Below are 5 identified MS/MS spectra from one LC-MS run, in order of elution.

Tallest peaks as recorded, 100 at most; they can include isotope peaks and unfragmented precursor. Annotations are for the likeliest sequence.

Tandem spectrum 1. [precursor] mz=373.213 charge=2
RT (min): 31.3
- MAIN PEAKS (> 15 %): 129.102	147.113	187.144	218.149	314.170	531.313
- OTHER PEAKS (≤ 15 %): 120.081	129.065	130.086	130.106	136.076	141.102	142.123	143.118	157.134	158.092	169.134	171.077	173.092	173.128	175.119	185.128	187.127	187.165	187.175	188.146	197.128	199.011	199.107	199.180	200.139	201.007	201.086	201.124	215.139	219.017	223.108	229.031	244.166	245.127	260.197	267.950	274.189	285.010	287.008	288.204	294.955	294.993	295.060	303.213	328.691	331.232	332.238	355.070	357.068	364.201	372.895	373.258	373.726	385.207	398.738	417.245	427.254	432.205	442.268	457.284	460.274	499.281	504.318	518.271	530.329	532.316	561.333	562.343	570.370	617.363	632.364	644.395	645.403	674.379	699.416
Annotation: 175.119 is y1 +R | 288.204 is y2 +L | 417.245 is y3 +E | 530.329 is y4 +L | 617.363 is y5 +S | 674.379 is y6 +G | 129.065 is b2 +AG | 158.092 is y1-17 | 328.691 is y6-18^2+
Rank 1: AGSLELR
ID confidence: probable, 90%
Monoisotopic mass: 744.4130 Da
Taxon: Homo sapiens
Measured neutral mass: 744.411 Da
Stretches of unproven order: none

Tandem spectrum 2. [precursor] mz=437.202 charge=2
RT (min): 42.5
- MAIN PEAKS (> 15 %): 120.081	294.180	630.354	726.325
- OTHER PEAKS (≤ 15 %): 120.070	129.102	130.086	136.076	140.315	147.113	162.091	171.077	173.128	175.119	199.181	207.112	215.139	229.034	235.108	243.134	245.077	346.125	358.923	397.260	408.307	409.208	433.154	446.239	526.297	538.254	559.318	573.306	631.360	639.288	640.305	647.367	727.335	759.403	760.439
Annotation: 147.113 is y1 +K | 294.180 is y2 +F | 409.208 is y3 +D | 538.254 is y4 +E | 639.288 is y5 +T | 726.325 is y6 +S | 235.108 is b2 +FS | 129.102 is y1-18 | 130.086 is y1-17 | 207.112 is a2 | 245.077 is int(ED) | 346.125 is int(TED) | 433.154 is int(STED) | 120.081 is immonium F | 727.335 is y6 isotope
Rank 1: FSTEDFK
ID confidence: confident, 99%
Monoisotopic mass: 872.3916 Da
Taxon: Homo sapiens
Measured neutral mass: 872.389 Da
Stretches of unproven order: none

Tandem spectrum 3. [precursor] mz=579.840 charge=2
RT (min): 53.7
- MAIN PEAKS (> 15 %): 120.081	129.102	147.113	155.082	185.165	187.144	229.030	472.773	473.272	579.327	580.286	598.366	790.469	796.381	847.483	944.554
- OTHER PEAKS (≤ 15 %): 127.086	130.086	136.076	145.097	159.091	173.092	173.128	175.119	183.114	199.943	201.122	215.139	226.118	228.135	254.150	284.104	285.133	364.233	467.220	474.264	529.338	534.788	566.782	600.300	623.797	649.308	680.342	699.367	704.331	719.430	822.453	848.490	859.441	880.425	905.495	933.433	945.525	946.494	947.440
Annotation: 147.113 is y1 +K | 719.430 is y7 | 790.469 is y8 +A | 847.483 is y9 +G | 944.554 is y10 +P | 472.773 is y10^2+ | 215.139 is b2 +TL | 129.102 is y1-18 | 130.086 is y1-17 | 187.144 is a2 | 226.118 is int(PGA) | 473.272 is y10^2+ isotope | 848.490 is y9 isotope
Rank 1: TLPGASSSLVVK
ID confidence: probable, 90%
Monoisotopic mass: 1157.6656 Da
Taxon: Homo sapiens
Measured neutral mass: 1157.665 Da
Stretches of unproven order: T1-L2, S6-V11

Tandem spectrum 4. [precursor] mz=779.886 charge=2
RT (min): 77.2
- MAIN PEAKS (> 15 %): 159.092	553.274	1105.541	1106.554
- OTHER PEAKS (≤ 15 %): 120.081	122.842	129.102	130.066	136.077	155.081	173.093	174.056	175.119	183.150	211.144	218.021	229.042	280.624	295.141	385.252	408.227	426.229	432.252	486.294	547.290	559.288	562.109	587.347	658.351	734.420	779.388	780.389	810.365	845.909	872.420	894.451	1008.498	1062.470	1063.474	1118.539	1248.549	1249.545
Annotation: 175.119 is y1 +R | 385.252 is y3 +PL | 587.347 is y5 +TT | 734.420 is y6 +F | 894.451 is y7 +C[Carbamidomethyl] | 1008.498 is y8 +N | 1105.541 is y9 +P | 553.274 is y9^2+ | 658.351 is y11^2+ +PL | 155.081 is int(GP) | 183.150 is int(PL-28) | 211.144 is int(PL) | 120.081 is immonium F
Rank 1: EGGPLPNC[Carbamidomethyl]FTTPLR
ID confidence: confident, 99%
Monoisotopic mass: 1557.7610 Da
Taxon: Homo sapiens
Measured neutral mass: 1557.757 Da
Stretches of unproven order: E1-G3, P4-L5, P12-L13

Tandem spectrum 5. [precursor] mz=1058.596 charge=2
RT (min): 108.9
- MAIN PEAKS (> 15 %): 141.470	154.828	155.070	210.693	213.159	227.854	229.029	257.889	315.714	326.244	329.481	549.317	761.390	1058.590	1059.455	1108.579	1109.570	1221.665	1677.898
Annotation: 549.317 is y4 | 761.390 is y6 +PD | 1108.579 is y9 +SFL | 1221.665 is y10 +I | 213.159 is b2 +VL | 326.244 is b3 +I | 1058.590 is precursor^2+
Rank 1: VLILNDNLISFLPDNIFR
ID confidence: probable, 90%
Monoisotopic mass: 2115.1728 Da
Taxon: Homo sapiens
Measured neutral mass: 2115.177 Da
Stretches of unproven order: V1-L2, L4-L8, S10-L12, P13-D14, N15-R18

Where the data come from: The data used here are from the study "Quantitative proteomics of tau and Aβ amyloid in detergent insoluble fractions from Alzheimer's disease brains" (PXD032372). Organism(s): Homo sapiens. Conditions of this sample: material: frontal cortex; clinical group: Alzheimer's disease. Digest: trypsin. Fragment spectra were generated by HCD and measured on Orbitrap Eclipse.